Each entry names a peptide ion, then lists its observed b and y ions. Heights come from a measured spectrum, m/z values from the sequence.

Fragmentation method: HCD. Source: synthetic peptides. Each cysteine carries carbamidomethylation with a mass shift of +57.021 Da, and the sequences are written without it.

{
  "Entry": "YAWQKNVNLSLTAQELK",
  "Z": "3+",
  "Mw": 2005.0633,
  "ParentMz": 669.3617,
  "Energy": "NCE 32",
  "data": [[147.1128, 17, "y1"], [235.1077, 45, "b2"], [260.1969, 24, "y2"], [345.1951, 4, "y6^2"], [389.2395, 14, "y3"], [396.1954, 3, "b6^2"], [401.7371, 2, "y7^2"], [421.1870, 12, "b3"], [445.7296, 4, "b7^2"], [502.7511, 12, "b8^2"], [517.2980, 20, "y4"], [549.2456, 11, "b4"], [559.2931, 8, "b9^2"], [588.3351, 45, "y5"], [602.8091, 3, "b10^2"], [677.3406, 6, "b5"], [689.3828, 100, "y6"], [729.4197, 14, "y13^2"], [745.3936, 1, "b13^2"], [791.3835, 16, "b6"], [793.4490, 4, "y14^2"], [802.4669, 55, "y7"], [886.4887, 11, "y15^2"], [889.4989, 83, "y8"], [922.0073, 5, "y16^2"], [1002.5830, 18, "y9"], [1004.4948, 17, "b8"], [1116.6259, 12, "y10"], [1204.6110, 1, "b10"], [1215.6943, 4, "y11"], [1329.7373, 7, "y12"], [1457.8323, 3, "y13"]]
}

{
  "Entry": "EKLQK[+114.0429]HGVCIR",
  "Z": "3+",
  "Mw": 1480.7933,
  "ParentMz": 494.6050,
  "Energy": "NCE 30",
  "data": [[175.1190, 8, "y1"], [258.1448, 3, "b2"], [288.2030, 2, "y2"], [371.1949, 21, "y6^2"], [439.7458, 4, "b6^2"], [448.2337, 20, "y3"], [468.2565, 2, "b7^2"], [492.2638, 33, "y7^2"], [499.2875, 2, "b4"], [517.7907, 1, "b8^2"], [547.3021, 29, "y4"], [556.2931, 21, "y8^2"], [597.8060, 1, "b9^2"], [604.3235, 75, "y5"], [612.8351, 100, "y9^2"], [654.3481, 2, "b10^2"], [676.8826, 6, "y10^2"], [741.3824, 25, "y6"], [983.5203, 4, "y7"]]
}

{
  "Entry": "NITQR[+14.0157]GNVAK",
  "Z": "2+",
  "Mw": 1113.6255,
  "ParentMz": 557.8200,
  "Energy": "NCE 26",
  "data": [[147.1128, 53, "y1"], [218.1499, 57, "y2"], [228.1343, 30, "b2"], [317.2183, 5, "y3"], [399.7145, 16, "b7^2"], [444.2565, 48, "y8^2"], [449.2487, 32, "b8^2"], [484.7672, 19, "b9^2"], [488.2827, 4, "y5"], [500.7986, 13, "y9^2"], [627.3573, 5, "b5"], [786.4581, 11, "y7"], [798.4217, 24, "b7"], [887.5057, 79, "y8"], [897.4901, 72, "b8"], [968.5272, 100, "b9"]]
}

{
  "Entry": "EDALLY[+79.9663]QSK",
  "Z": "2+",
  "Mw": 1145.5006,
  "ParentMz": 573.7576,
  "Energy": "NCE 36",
  "data": [[147.1128, 7, "y1"], [234.1448, 22, "y2"], [245.0768, 37, "b2"], [316.1139, 26, "b3"], [359.6622, 3, "y5^2"], [362.2034, 17, "y3"], [416.2042, 6, "y6^2"], [429.1980, 2, "b4"], [605.2331, 87, "y4"], [718.3171, 100, "y5"], [831.4012, 25, "y6"], [902.4383, 14, "y7"], [1017.4653, 3, "y8"]]
}

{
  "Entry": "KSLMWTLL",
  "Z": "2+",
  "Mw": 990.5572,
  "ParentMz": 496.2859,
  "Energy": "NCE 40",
  "data": [[132.1019, 100, "y1"], [216.1343, 5, "b2"], [245.1860, 30, "y2"], [329.2183, 13, "b3"], [460.2588, 23, "b4"], [646.3381, 15, "b5"], [747.3858, 28, "b6"], [860.4698, 5, "b7"]]
}

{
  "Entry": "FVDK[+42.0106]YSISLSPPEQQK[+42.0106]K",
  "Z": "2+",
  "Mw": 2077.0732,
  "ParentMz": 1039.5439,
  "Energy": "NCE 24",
  "data": [[317.2183, 2, "y2"], [445.2769, 3, "y3"], [532.2766, 8, "b4"], [573.3355, 3, "y4"], [695.3399, 11, "b5"], [782.3719, 3, "b6"], [799.4308, 4, "y6"], [895.4560, 8, "b7"], [896.4836, 100, "y7"], [982.4880, 4, "b8"], [983.5156, 46, "y8"], [1096.5997, 15, "y9"], [1182.6041, 10, "b10"], [1183.6317, 42, "y10"], [1296.7158, 3, "y11"], [1383.7478, 18, "y12"], [1546.8112, 3, "y13"]]
}

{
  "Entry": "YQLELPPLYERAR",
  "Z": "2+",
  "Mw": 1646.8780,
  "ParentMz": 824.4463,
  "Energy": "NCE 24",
  "data": [[175.1190, 13, "y1"], [292.1292, 50, "b2"], [402.2572, 25, "y3"], [405.2133, 20, "b3"], [501.2800, 38, "y8^2"], [534.2559, 31, "b4"], [557.8220, 91, "y9^2"], [647.3399, 26, "b5"], [678.8853, 12, "y11^2"], [904.4999, 10, "y7"], [1001.5527, 100, "y8"], [1114.6367, 10, "y9"], [1243.6793, 10, "y10"], [1402.7366, 9, "b11"]]
}

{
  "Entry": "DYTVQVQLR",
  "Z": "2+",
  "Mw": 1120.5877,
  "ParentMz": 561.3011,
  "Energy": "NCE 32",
  "data": [[175.1190, 10, "y1"], [279.0975, 30, "b2"], [288.2030, 7, "y2"], [322.1979, 2, "y5^2"], [371.7321, 2, "y6^2"], [380.1452, 20, "b3"], [416.2616, 17, "y3"], [479.2137, 1, "b4"], [515.3300, 35, "y4"], [643.3886, 100, "y5"], [742.4570, 49, "y6"], [843.5047, 62, "y7"]]
}

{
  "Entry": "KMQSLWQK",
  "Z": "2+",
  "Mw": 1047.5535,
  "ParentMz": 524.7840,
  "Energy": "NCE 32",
  "data": [[147.1128, 100, "y1"], [260.1427, 15, "b2"], [275.1714, 30, "y2"], [387.7020, 6, "b6^2"], [388.2013, 15, "b3"], [460.7366, 3, "y7^2"], [461.2507, 45, "y3"], [475.2333, 6, "b4"], [574.3348, 12, "y4"], [588.3174, 42, "b5"], [661.3668, 42, "y5"], [789.4254, 55, "y6"], [902.4553, 15, "b7"], [920.4658, 85, "y7"]]
}

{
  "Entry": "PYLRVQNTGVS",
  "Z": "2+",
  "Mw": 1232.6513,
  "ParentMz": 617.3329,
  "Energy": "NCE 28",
  "data": [[106.0499, 4, "y1"], [205.1183, 10, "y2"], [261.1234, 13, "b2"], [374.2074, 3, "b3"], [436.2429, 13, "b7^2"], [486.7667, 19, "b8^2"], [487.2749, 9, "y9^2"], [515.2775, 75, "b9^2"], [530.3085, 7, "b4"], [564.8116, 19, "b10^2"], [629.3770, 6, "b5"], [757.4355, 23, "b6"], [860.4584, 7, "y8"], [871.4785, 17, "b7"], [972.5261, 11, "b8"], [973.5425, 22, "y9"], [1029.5476, 100, "b9"], [1128.6160, 8, "b10"], [1136.6058, 9, "y10"]]
}

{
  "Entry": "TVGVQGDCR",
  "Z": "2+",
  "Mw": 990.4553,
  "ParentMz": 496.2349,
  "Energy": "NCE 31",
  "data": [[175.1190, 5, "y1"], [201.1234, 29, "b2"], [258.1448, 24, "b3"], [318.1319, 3, "y5^2"], [335.1496, 50, "y2"], [357.2133, 3, "b4"], [450.1765, 2, "y3"], [507.1980, 23, "y4"], [635.2566, 35, "y5"], [734.3250, 7, "y6"], [791.3464, 100, "y7"], [890.4149, 1, "y8"]]
}